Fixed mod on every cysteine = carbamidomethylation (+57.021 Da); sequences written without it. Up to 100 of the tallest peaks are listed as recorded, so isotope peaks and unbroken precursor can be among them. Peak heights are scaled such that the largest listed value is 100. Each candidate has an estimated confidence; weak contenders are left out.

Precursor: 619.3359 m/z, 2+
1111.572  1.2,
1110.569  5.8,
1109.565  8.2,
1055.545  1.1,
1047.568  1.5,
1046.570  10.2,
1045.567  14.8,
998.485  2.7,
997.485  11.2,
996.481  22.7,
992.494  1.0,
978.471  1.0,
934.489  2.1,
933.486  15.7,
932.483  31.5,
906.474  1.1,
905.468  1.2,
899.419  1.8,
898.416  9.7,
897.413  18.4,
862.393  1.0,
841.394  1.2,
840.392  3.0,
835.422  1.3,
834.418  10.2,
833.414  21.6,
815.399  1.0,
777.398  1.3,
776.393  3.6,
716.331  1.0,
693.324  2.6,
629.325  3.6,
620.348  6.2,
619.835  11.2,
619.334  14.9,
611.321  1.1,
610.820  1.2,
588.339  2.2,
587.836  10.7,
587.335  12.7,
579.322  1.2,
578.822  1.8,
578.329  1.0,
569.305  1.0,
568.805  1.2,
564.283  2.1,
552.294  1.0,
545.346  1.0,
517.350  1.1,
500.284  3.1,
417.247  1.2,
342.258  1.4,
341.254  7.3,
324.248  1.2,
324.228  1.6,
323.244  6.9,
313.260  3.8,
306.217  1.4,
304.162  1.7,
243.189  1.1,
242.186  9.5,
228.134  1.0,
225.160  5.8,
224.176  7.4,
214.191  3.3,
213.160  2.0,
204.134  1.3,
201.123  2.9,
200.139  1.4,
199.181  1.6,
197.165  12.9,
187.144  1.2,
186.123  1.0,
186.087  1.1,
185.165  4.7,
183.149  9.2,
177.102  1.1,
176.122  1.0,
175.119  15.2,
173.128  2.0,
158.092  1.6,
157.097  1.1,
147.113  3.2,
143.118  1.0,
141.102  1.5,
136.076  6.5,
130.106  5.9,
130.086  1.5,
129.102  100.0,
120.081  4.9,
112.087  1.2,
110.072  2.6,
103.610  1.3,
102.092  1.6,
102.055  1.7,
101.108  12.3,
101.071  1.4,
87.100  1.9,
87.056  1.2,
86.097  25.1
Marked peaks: y1 +K (147.113) | y9 (1109.565) | b6 (716.331) | b8 +YL (992.494) | y1-H2O (129.102) | y1-NH3 (130.086) | y3-H2O (341.254) | a1 (101.108) | prec-NH3^2+ (610.820) | prec^2+ (619.334) | imm(L/I) (86.097) | imm(H) (110.072) | imm(Y) (136.076) | imm(L/I) isotope (87.100) | y1-H2O isotope (130.106) | y3-H2O isotope (342.258) | prec-NH3^2+ isotope (611.321) | prec^2+ isotope (619.835) | y9 isotope (1110.569) | y9 2nd isotope (1111.572)
Top hit: KYAN[Deamidated]HTYLVK
Assignment confidence: tentative
Lower-ranked matches: KISKMIENM[Oxidation]K [speculative]
Different peptides fit this precursor.

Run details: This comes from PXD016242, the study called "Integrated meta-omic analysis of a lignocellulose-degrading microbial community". Recorded for this sample: organism: SEM1b microbial consortium (Ruminiclostridium thermocellum, Coprothermobacter proteolyticus, Methanothermobacter thermautotrophicus and others); material: cells from culture; medium: spruce cellulose medium; time: 23 h. The digesting enzyme was trypsin. Instrument used: Q Exactive. Fragmentation used: HCD.